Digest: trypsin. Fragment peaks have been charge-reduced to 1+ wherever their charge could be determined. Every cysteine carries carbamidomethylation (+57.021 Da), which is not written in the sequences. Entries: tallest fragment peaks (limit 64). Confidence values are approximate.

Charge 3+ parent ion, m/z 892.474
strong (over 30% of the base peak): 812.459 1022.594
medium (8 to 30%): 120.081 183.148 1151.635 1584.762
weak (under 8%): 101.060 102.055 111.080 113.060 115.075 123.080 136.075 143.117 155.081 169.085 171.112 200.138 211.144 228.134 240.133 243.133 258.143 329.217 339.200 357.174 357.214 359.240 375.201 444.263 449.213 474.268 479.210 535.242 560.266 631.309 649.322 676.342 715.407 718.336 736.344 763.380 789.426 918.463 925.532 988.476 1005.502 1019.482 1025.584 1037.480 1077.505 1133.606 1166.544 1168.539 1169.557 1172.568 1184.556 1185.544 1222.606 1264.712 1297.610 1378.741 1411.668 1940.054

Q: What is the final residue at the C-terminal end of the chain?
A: Arginine, R.

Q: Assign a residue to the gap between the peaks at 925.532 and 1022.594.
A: The residue matching the gap of 97.062 is proline (P), residue mass 97.053.

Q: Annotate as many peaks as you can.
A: immonium E at 102.055, immonium F at 120.081, immonium Y at 136.075, a2+ at 143.117, internal PG at 155.081, b2+ at 171.112, internal PI-CO at 183.148, internal LN-CO at 200.138, internal PI at 211.144, internal LN at 228.134, b3-H2O+ at 240.133, internal LE at 243.133, b3+ at 258.143, a4+ at 329.217, b4-H2O+ at 339.200, internal NLE at 357.174, b4+ at 357.214, y3+ at 359.240, internal FLN at 375.201, internal PGFF at 449.213, y4+ at 474.268, internal SVYE at 479.210, b6-H2O+ at 631.309, b6+ at 649.322, internal PGFFLN at 676.342, y7+ at 715.407, b7-H2O+ at 718.336, b7+ at 736.344, y8+ at 812.459, y9+ at 925.532, b10-H2O+ at 1019.482, y10+ at 1022.594, b10+ at 1037.480, y11-H2O+ at 1133.606, y11+ at 1151.635, b11-H2O+ at 1166.544, b11+ at 1184.556, y12+ at 1264.712, y13+ at 1378.741, b13+ at 1411.668, y18+ at 1940.054

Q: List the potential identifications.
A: VASVYESPGFFLNLEPIPGALDALR (firm, 99%)

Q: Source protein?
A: 5'(3')-deoxyribonucleotidase, cytosolic type (Nt5c, Q9JM14, Mus musculus), residues 63 to 87.

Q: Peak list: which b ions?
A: b2, b3, b4, b6, b7, b10, b11 and b13.